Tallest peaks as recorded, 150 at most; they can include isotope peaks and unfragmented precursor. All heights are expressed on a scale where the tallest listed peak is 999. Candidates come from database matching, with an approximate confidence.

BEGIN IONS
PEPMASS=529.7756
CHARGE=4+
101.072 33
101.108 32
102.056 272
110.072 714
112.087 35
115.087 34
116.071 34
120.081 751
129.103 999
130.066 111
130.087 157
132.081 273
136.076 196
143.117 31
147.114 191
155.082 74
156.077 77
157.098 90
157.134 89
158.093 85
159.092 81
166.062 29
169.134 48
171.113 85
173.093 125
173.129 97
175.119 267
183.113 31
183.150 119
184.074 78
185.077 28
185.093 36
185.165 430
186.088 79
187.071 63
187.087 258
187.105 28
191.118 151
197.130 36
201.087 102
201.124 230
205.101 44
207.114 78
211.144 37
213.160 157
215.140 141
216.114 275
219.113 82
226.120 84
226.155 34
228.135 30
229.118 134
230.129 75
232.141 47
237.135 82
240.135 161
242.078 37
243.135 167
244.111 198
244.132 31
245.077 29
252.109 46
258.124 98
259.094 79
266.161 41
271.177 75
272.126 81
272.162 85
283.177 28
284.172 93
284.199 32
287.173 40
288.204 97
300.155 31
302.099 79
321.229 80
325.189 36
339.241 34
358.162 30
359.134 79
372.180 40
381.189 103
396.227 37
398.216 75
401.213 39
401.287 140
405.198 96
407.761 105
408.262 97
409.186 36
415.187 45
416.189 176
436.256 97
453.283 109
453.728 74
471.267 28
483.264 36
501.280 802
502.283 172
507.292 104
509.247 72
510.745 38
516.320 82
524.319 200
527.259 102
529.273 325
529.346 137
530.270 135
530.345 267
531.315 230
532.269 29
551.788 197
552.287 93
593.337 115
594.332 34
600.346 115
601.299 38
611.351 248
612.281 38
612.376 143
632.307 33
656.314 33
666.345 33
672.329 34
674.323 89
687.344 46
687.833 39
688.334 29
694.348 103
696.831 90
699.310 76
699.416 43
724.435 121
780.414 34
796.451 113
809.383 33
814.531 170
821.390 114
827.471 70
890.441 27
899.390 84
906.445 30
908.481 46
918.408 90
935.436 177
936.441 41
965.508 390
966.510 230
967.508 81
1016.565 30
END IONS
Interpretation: KPINASLEAEKNFFENHK
Certainty: near certain, 99%
Modified residues: none; Molecular formula: C95H146N26O29; Share of listed intensity explained: 33%; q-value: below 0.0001; Source protein: Vacuolar protein sorting-associated protein 1 (NCU04100, Q7S7H9); Species: Neurospora crassa; Measured neutral mass: 2115.073 Da
Ion assignments:
- y1 +K, 147.114
- y2 +H, 284.172
- y3 +N, 398.216
- y4 +E, 527.259
- y5 +F, 674.323
- y6 +F, 821.390
- y7 +N, 935.436
- y8++ +K, 532.269
- y10++ +AE, 632.307
- y11++ +E, 696.831
- b2 +KP, 226.155
- b3 +I, 339.241
- b4 +N, 453.283
- b5 +A, 524.319
- b6 +S, 611.351
- b7 +L, 724.435
- y1-H2O, 129.103
- y1-NH3, 130.087
- y2-H2O, 266.161
- y3-NH3, 381.189
- y4-H2O, 509.247
- y5-H2O, 656.314
- y7-NH3, 918.408
- y11-H2O++, 687.833
- b3-H2O, 321.229
- b4-NH3, 436.256
- b5-NH3, 507.292
- b6-H2O, 593.337
- b6-NH3, 594.332
- a1, 101.108
- int ASL, 272.162
- int PIN, 325.189
- int PINA, 396.227
- int NFF, 409.186
- E immonium, 102.056
- H immonium, 110.072
- F immonium, 120.081
- y11-H2O++ iso1, 688.334
- y7 iso1, 936.441

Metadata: The material is from Neurospora crassa. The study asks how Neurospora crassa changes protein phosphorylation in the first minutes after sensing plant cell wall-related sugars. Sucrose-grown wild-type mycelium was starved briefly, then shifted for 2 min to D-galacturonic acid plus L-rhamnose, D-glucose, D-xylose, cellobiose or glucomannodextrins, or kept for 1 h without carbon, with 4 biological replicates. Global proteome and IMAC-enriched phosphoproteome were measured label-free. Experimental condition: strain: FGSC 2489; genotype: wild type; medium: Vogel's salts, pre-grown on 2% sucrose; treatment: cellobiose; dose: 0.5%; time: 2 minute. The proteins had been digested by trypsin. MS/MS acquired on Q Exactive.